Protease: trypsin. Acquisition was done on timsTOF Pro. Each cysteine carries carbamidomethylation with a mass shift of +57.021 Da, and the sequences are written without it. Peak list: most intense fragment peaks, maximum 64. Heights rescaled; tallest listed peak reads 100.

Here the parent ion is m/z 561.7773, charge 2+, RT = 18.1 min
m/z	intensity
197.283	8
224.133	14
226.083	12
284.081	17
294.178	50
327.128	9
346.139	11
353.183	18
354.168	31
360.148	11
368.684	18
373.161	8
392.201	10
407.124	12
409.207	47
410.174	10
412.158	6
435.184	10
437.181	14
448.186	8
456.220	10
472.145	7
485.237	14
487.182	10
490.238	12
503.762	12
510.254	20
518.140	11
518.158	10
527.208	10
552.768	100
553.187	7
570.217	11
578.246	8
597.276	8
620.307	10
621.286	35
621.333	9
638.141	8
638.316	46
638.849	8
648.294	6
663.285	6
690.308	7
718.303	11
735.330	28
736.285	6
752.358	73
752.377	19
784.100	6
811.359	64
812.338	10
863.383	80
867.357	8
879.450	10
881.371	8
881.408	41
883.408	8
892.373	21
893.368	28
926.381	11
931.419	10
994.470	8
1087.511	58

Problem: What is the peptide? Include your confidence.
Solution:
* QIENQTDFK (very high, 99%)

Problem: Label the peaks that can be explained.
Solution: {"y2": 294.178, "b3-H2O": 353.183, "b3-NH3": 354.168, "y3": 409.207, "b4": 485.237, "y4": 510.254, "precursor-H2O++": 552.768, "y5-H2O": 620.307, "y5-NH3": 621.286, "y5": 638.316, "y6-NH3": 735.330, "y6": 752.358, "b7-H2O": 811.359, "b7-NH3": 812.338, "y7-H2O": 863.383, "y7": 881.408, "y8": 994.470}